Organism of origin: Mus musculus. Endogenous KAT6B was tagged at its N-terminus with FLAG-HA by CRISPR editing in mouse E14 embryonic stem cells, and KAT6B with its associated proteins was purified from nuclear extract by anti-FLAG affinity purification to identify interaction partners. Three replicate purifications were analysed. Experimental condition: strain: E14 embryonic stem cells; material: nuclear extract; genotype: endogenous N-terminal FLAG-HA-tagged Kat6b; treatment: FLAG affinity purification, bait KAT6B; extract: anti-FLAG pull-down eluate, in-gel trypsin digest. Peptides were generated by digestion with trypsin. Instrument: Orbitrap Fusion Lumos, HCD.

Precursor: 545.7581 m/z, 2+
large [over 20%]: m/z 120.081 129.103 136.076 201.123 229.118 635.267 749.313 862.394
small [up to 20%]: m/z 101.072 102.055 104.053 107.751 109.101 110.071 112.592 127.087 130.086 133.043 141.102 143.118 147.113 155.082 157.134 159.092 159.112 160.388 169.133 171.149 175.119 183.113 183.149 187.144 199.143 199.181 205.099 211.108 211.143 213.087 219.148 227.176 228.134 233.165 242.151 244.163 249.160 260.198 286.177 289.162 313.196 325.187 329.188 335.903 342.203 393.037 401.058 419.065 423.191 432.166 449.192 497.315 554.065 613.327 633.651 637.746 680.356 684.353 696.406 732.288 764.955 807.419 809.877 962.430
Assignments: imm. C(cam) (133.043), imm. W (159.092), y1 (175.119), int. LL-CO (199.181), a2 (201.123), b2-H2O (211.108), int. LL (227.176), int. LN (228.134), b2 (229.118), y2 (289.162), b3 (342.203), y6-NH3^2 (423.191), y3-NH3 (432.166), y3 (449.192), y4 (635.267), y5-NH3 (732.288), y5 (749.313), y6 (862.394)
Hits: {"DLLNWC[Carbamidomethyl]NR": 0.99}
Modifications: carbamidomethylation on C6 | Chemical formula: C46H71N15O14S | Mass error: -0.8 ppm | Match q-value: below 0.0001 | Observed mass: 1089.502 Da